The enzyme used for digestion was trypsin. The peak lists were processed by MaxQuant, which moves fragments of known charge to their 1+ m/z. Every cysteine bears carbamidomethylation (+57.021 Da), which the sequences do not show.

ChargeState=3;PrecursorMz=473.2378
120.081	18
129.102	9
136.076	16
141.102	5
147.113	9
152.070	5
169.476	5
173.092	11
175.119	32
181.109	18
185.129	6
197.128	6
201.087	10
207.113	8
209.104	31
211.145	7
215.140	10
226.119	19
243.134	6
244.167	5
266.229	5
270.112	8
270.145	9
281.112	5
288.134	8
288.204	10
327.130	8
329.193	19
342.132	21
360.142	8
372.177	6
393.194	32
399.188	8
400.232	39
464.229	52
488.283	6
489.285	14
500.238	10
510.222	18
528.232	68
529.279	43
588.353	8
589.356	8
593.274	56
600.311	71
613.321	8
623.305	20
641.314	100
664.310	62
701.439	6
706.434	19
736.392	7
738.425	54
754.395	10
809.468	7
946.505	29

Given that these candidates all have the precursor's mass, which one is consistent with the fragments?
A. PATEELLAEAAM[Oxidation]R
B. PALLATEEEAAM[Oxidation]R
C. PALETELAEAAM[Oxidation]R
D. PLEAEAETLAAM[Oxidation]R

PATEELLAEAAM[Oxidation]R, listed as A.

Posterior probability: 99%
Annotated peaks:
641.314 → b6
600.311 → y6-CH4SO
528.232 → b5
664.310 → y6
593.274 → y5
464.229 → y4
400.232 → y4-CH4SO
175.119 → y1
393.194 → y3
342.132 → internal TEE-H2O
623.305 → b6-H2O
329.193 → y3-CH4SO
510.222 → b5-H2O
173.092 → internal AT
201.087 → internal AE
754.395 → b7
500.238 → a5
215.140 → internal EL-CO
270.145 → b3
399.188 → b4
360.142 → internal TEE
613.321 → a6
288.134 → y5-H2O++
736.392 → b7-H2O
185.129 → internal LA
243.134 → internal EL
372.177 → internal EEL
141.102 → a2